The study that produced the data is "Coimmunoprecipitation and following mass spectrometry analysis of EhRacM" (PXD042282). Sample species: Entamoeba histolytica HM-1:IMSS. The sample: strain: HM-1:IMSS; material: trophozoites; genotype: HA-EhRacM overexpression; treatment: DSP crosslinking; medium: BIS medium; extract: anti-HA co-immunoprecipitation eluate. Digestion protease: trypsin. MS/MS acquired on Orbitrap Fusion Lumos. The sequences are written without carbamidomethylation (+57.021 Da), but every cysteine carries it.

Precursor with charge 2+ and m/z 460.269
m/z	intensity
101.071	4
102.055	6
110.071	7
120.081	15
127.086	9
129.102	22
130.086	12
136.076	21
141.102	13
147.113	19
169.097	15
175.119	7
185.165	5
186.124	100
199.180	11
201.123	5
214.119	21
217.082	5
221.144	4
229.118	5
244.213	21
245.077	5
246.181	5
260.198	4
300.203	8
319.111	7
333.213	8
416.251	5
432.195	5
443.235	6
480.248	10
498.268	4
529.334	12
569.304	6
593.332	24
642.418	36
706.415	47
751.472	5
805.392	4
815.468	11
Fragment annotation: y1-H2O (129.102); y1-NH3 (130.086); y1 (147.113); a2 (186.124); b2 (214.119); y2 (246.181); y3 (333.213); y4-CH4SO (416.251); y4 (480.248); y5-CH4SO (529.334); y5 (593.332); y6-CH4SO (642.418); y6 (706.415)
Peptide call: NVLLM[Oxidation]SVK
Posterior probability: 0.99
Modified residues: oxidation on M5; Calculated mass: 918.5208 Da; Bonds covered: 6 of 7